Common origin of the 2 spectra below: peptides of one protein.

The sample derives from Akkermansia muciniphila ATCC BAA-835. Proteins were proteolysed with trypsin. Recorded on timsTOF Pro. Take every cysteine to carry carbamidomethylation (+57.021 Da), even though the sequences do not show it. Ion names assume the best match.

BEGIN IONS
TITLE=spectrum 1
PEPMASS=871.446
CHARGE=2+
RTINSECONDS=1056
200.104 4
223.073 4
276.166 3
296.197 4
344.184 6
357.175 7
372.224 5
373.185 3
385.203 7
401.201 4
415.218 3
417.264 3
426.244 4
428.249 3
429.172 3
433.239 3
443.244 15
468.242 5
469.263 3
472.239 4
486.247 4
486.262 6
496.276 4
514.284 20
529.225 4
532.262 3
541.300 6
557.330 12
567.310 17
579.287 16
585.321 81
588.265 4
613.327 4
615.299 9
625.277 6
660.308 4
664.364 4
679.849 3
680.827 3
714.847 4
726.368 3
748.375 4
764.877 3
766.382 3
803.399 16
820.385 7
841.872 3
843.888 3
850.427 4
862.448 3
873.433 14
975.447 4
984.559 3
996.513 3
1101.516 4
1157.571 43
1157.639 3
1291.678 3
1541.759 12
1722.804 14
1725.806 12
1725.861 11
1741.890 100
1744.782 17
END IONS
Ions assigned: 276.166 -> y(2), 296.197 -> b(3)-H2O, 357.175 -> internal EQV, 415.218 -> internal TLEA, 443.244 -> b(4), 486.262 -> y(4)-NH3, 496.276 -> b(5)-H2O, 514.284 -> b(5), 557.330 -> a(6), 567.310 -> b(6)-H2O, 579.287 -> y(11) 2+, 585.321 -> b(6), 615.299 -> y(5)-NH3, 664.364 -> b(7)-H2O, 714.847 -> y(14) 2+, 803.399 -> y(8), 862.448 -> p-H2O 2+, 996.513 -> b(10), 1157.571 -> y(11), 1541.759 -> y(15), 1741.890 -> p
Candidate peptides:
#1 VTLEAAPWAGGGEQVTR	99%

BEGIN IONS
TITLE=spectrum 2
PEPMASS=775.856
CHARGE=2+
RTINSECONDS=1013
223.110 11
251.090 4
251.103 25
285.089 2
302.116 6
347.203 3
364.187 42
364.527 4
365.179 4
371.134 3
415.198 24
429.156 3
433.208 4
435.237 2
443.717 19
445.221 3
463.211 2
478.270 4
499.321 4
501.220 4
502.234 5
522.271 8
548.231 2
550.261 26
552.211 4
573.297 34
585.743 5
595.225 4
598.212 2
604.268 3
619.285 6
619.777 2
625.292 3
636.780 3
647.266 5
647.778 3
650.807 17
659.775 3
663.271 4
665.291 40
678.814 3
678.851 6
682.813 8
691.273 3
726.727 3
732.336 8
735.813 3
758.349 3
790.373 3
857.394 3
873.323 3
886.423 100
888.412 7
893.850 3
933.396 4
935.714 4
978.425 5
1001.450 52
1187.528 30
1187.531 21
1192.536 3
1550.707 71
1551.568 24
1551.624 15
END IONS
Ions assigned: 223.110 -> a(2), 251.103 -> b(2), 347.203 -> y(3), 364.187 -> b(3), 415.198 -> internal IWD, 443.717 -> y(8) 2+, 522.271 -> a(4), 550.261 -> b(4), 573.297 -> y(5), 650.807 -> y(11) 2+, 665.291 -> b(5), 732.336 -> y(12) 2+, 886.423 -> y(8), 978.425 -> b(8), 1001.450 -> y(9), 1187.531 -> y(10), 1550.707 -> p
Candidate peptides:
#1 SYIWDPSEPEATR	99%

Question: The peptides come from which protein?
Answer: YD repeat protein (Amuc_1143, B2UR84).